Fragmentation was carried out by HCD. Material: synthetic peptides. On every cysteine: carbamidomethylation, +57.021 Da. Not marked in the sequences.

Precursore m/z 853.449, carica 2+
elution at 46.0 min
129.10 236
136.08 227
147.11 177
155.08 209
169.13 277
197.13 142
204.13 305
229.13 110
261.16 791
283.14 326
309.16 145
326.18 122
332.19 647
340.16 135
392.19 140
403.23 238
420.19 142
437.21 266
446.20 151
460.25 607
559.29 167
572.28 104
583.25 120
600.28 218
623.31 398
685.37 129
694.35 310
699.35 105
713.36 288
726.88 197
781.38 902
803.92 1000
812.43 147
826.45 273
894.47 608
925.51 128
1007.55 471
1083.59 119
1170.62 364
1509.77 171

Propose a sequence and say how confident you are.
VPGPGQYLISAYGAAGGK
Estimated confidence: very strong, 99%

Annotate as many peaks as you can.
803.92 = y17++; 781.38 = y9; 261.16 = y3; 332.19 = y4; 894.47 = y10; 460.25 = y6; 1007.55 = y11; 623.31 = y7; 1170.62 = y12; 283.14 = int. PGQ; 694.35 = y8; 204.13 = y2; 169.13 = a2; 437.21 = int. PGPGQ; 403.23 = y5; 129.10 = y1-H2O; 136.08 = Imm-Y; 600.28 = int. PGPGQY; 155.08 = int. PG; 726.88 = y15++; 147.11 = y1; 1509.77 = y16; 559.29 = int. PGQYL; 446.20 = int. PGQY; 812.43 = b8; 309.16 = int. PGPG; 197.13 = b2; 340.16 = int. GPGQ; 925.51 = b9; 1083.59 = b11; 699.35 = b7

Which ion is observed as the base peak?
Ion: y17++. m/z: 803.92. Corresponds to the last 17 residues (PGPGQYLISAYGAAGGK), charge 2+.

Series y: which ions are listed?
y1, y2, y3, y4, y5, y6, y7, y8, y9, y10, y11, y12, y15, y16 and y17.